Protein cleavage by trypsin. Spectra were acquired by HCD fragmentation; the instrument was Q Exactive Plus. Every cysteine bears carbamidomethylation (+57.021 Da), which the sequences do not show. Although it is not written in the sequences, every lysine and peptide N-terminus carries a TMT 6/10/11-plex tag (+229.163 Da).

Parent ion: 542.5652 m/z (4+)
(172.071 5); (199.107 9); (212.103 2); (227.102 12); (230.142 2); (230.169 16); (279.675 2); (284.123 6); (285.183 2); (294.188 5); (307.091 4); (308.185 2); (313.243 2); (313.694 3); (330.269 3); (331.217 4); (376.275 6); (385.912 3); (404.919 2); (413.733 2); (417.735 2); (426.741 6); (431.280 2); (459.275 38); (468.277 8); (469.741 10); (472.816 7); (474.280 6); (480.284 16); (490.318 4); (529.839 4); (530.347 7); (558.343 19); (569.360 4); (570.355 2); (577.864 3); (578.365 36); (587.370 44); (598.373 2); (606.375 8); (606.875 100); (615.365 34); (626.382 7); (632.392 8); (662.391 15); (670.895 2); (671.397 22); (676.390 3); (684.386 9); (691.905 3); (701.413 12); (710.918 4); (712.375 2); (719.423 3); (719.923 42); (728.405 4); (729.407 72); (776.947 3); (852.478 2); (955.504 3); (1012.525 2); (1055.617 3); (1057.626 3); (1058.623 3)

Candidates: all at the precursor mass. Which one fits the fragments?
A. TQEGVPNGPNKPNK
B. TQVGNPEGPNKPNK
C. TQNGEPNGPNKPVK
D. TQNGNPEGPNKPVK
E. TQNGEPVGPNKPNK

B, i.e. TQVGNPEGPNKPNK.

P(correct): 99%
Peak assignments: 172.071: internal-GN | 199.107: internal-PE-CO | 212.103: internal-NP | 227.102: internal-PE | 230.169: tag ion | 284.123: internal-PEG | 294.188: y3++ | 331.217: b1 | 376.275: y1 | 385.912: y6+++ | 404.919: y7+++ | 431.280: a2 | 459.275: b2 | 472.816: y4++ | 480.284: y9+++ | 490.318: y2 | 529.839: y5++ | 530.347: a3 | 558.343: b3 | 569.360: y3-H2O | 578.365: y6++ | 587.370: y3 | 606.875: y7++ | 615.365: b4 | 626.382: internal-GPNK | 662.391: y8-H2O++ | 671.397: y8++ | 701.413: a5 | 710.918: y9-H2O++ | 712.375: b5-NH3 | 719.923: y9++ | 729.407: b5 | 776.947: y10++ | 852.478: internal-PEGPNK | 955.504: b7 | 1012.525: b8